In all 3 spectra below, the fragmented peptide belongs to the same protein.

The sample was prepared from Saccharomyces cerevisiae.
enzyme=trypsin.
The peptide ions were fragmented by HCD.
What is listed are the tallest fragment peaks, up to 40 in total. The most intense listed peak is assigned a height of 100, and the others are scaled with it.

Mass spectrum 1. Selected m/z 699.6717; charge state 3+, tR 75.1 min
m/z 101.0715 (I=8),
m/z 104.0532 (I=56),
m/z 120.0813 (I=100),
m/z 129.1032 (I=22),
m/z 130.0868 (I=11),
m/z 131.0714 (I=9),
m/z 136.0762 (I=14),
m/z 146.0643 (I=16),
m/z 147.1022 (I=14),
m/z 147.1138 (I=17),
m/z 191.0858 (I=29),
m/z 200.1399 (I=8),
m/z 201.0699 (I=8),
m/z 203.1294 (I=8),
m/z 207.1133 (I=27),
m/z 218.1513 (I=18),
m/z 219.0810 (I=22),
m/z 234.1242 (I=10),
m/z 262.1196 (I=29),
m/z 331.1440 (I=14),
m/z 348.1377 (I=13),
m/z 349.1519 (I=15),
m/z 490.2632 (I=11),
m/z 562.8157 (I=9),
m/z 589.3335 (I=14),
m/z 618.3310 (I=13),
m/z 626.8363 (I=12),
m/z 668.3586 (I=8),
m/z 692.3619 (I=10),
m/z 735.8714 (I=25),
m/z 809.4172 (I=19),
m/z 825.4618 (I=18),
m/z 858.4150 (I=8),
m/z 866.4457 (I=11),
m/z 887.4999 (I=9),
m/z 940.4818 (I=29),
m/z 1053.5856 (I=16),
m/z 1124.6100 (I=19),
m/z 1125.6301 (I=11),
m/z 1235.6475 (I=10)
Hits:
- MSFNFSMQAIDHVVNSAAK [99%]
Peak assignments:
147.1138: y(1)
218.1513: y(2)
490.2632: y(5)
589.3335: y(6)
825.4618: y(8)
940.4818: y(9)
1053.5856: y(10)
1124.6100: y(11)
562.8157: y(11) 2+
626.8363: y(12) 2+
692.3619: y(13) 2+
735.8714: y(14) 2+
809.4172: y(15) 2+
866.4457: y(16) 2+
219.0810: b(2)
129.1032: y(1)-H2O
130.0868: y(1)-NH3
200.1399: y(2)-H2O
1235.6475: y(12)-NH3
618.3310: y(12)-NH3 2+
201.0699: b(2)-H2O
348.1377: b(3)-H2O
191.0858: a(2)
234.1242: internal-FN-CO
262.1196: internal-FN
331.1440: internal-MQA
349.1519: internal-SFN
101.0715: Imm-Q
104.0532: Imm-M
120.0813: Imm-F

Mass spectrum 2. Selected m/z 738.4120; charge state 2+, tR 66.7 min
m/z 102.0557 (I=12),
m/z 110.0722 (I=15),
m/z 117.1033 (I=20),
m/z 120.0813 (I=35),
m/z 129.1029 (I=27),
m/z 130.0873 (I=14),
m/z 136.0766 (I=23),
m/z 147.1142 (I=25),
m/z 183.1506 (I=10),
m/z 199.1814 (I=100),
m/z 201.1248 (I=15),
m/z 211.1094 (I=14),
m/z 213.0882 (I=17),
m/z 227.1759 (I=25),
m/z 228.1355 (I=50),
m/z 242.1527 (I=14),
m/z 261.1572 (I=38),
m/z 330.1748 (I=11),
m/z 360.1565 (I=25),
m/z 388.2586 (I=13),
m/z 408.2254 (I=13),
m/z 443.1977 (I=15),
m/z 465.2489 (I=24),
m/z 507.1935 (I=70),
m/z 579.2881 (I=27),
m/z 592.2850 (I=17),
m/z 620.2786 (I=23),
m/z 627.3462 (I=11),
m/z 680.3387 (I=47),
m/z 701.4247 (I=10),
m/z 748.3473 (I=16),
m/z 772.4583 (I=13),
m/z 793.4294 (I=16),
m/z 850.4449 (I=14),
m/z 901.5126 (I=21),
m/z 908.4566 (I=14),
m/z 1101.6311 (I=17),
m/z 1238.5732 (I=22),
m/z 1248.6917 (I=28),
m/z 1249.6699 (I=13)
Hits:
- VQFSLEAAEILQK [99%]
Peak assignments:
147.1142: y(1)
388.2586: y(3)
701.4247: y(6)
772.4583: y(7)
901.5126: y(8)
1101.6311: y(10)
1248.6917: y(11)
228.1355: b(2)
129.1029: y(1)-H2O
130.0873: y(1)-NH3
211.1094: b(2)-NH3
102.0557: Imm-E
120.0813: Imm-F

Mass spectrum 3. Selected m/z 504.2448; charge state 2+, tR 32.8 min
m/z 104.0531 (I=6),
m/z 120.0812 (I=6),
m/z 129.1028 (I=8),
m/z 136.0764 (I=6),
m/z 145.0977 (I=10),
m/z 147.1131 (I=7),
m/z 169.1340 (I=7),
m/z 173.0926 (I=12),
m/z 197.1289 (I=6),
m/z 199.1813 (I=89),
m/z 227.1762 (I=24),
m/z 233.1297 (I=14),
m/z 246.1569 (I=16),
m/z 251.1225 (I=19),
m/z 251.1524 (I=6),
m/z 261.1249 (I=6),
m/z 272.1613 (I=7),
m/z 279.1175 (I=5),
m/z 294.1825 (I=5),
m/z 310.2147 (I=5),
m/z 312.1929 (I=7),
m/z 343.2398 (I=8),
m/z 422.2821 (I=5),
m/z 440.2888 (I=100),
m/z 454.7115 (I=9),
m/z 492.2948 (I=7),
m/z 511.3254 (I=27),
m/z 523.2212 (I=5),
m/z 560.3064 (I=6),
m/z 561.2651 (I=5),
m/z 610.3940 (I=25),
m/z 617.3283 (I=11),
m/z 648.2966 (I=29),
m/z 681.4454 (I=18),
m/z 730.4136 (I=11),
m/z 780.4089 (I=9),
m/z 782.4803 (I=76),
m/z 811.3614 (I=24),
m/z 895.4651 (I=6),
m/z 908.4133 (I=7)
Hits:
- VPYSAEDAR [99%]
Peak assignments:
246.1569: y(2)
561.2651: y(5)
648.2966: y(6)
811.3614: y(7)
908.4133: y(8)
454.7115: y(8) 2+
197.1289: b(2)
169.1340: a(2)
136.0764: Imm-Y

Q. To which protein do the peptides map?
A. Pyruvate dehydrogenase E1 component subunit beta, mitochondrial (PDB1, P32473).

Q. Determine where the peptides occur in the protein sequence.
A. MSFNFSMQAIDHVVNSAAK (117-135), VPYSAEDAR (182-190), VQFSLEAAEILQK (251-263).

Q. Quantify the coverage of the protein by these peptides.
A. Sequence coverage is 11% (41 of 366 residues).